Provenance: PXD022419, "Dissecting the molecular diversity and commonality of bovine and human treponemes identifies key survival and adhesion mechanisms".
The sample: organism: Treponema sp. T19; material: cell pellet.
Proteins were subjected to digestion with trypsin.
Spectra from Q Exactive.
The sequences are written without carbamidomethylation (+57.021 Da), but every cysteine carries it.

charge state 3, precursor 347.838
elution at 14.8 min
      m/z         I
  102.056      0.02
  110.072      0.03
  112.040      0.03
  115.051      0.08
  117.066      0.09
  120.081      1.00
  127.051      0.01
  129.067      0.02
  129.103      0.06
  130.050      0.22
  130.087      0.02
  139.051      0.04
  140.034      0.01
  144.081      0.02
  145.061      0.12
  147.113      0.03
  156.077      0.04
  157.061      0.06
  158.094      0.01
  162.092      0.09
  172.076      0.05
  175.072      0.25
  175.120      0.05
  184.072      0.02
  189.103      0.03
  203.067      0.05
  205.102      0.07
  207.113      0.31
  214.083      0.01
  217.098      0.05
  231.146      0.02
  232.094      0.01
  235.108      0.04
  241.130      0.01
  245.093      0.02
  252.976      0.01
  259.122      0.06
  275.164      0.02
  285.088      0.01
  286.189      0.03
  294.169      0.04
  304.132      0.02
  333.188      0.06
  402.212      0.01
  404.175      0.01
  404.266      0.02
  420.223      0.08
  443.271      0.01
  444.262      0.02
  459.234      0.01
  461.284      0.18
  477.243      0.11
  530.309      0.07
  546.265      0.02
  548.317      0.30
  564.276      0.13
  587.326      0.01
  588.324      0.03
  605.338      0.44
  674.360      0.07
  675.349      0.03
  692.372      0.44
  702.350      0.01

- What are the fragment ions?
  147.113 is y1, 404.266 is y3, 461.284 is y4, 231.146 is y4^2, 548.317 is y5, 605.338 is y6, 692.372 is y7, 420.223 is y8^2, 203.067 is b2, 129.103 is y1-H2O, 130.087 is y1-NH3, 286.189 is y2-NH3, 443.271 is y4-H2O, 444.262 is y4-NH3, 530.309 is y5-H2O, 587.326 is y6-H2O, 294.169 is y6-H2O^2, 674.360 is y7-H2O, 675.349 is y7-NH3, 175.072 is a2, 117.066 is int(SG-CO), 127.051 is int(SG-H2O), 145.061 is int(SG), 207.113 is int(SF-CO), 214.083 is int(SGS-H2O), 217.098 is int(SF-H2O), 232.094 is int(SGS), 235.108 is int(SF), 402.212 is int(SGTR), 120.081 is imm. F

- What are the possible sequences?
  1. DSFSGSGTRK | high, 99%

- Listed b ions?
  b2.

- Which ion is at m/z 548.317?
  Ion: y5. m/z: 548.317. Corresponds to the last 5 residues (SGTRK), charge 1+.